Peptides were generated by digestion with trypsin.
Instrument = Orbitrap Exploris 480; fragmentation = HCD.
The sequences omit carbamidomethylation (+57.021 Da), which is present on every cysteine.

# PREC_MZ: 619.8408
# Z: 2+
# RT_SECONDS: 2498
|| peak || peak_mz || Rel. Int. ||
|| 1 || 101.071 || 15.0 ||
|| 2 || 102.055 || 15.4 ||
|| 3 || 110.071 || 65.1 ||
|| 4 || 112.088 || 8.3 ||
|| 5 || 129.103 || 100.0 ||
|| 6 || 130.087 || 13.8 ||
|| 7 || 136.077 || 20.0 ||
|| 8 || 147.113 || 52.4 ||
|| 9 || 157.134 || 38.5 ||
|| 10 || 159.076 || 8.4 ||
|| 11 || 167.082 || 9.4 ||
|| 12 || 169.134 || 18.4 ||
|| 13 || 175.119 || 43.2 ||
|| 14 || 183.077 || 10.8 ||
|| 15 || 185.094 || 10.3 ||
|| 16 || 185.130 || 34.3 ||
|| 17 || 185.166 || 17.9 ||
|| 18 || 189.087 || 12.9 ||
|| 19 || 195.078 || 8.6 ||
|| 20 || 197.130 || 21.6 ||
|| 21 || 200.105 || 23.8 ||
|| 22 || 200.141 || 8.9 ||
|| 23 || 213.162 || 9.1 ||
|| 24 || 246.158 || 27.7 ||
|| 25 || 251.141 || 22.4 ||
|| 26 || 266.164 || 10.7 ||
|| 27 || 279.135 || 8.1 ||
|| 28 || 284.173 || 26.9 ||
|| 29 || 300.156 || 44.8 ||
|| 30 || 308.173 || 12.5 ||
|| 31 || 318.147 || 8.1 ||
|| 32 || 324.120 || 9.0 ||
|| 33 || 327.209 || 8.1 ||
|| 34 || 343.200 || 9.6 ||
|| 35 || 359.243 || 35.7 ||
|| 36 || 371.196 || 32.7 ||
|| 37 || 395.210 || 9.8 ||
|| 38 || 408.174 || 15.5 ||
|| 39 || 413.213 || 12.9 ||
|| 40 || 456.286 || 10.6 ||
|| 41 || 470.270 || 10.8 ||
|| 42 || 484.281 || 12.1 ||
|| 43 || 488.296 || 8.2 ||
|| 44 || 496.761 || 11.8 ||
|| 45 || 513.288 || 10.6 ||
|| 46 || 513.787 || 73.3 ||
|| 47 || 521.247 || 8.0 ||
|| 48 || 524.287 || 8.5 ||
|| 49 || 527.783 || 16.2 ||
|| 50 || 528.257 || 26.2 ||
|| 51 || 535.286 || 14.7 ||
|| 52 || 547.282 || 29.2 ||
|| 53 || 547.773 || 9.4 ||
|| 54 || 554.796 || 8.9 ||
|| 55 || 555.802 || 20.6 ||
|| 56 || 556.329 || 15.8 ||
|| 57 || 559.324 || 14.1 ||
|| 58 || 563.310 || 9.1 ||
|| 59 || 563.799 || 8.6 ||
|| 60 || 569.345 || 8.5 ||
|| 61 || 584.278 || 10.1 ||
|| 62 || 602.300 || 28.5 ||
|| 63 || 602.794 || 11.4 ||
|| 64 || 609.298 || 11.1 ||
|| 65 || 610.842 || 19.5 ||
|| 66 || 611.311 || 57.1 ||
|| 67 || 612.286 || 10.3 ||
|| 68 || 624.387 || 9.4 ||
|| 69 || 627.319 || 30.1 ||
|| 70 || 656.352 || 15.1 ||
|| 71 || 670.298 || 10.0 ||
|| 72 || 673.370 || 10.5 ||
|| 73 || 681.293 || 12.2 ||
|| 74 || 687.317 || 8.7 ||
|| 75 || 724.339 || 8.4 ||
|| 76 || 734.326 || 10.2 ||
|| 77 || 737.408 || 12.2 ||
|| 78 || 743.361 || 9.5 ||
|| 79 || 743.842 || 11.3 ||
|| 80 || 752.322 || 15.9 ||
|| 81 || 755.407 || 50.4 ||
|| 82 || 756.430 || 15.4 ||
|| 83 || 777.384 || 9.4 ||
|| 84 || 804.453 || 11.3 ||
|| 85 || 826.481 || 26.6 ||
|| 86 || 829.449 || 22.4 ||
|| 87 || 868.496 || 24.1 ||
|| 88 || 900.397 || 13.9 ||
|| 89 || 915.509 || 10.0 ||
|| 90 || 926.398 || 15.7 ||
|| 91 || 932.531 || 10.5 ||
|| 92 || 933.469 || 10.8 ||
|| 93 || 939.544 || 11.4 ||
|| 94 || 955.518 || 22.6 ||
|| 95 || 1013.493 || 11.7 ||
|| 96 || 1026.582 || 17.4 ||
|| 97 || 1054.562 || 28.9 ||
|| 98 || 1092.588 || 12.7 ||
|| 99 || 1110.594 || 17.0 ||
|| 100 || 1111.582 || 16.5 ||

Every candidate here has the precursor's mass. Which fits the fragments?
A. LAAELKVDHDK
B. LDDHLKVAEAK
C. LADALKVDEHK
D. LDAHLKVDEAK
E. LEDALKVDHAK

Answer: C

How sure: very strong, 99%
Peak annotations: y1 147.11, y2 284.17, y3 413.21, y5 627.32, y6 755.41, y7 868.50, y8 939.54, y8++ 470.27, y9 1054.56, y9++ 527.78, y10++ 563.31, b2 185.13, b3 300.16, b4 371.20, b5 484.28, b8 826.48, b9 955.52, b10 1092.59, y1-H2O 129.10, y1-NH3 130.09, y2-H2O 266.16, y3-H2O 395.21, y5-H2O 609.30, y6-H2O 737.41, y10-NH3++ 554.80, a2 157.13, a4 343.20, a5 456.29, precursor-H2O++ 610.84, immonium E 102.06, immonium H 110.07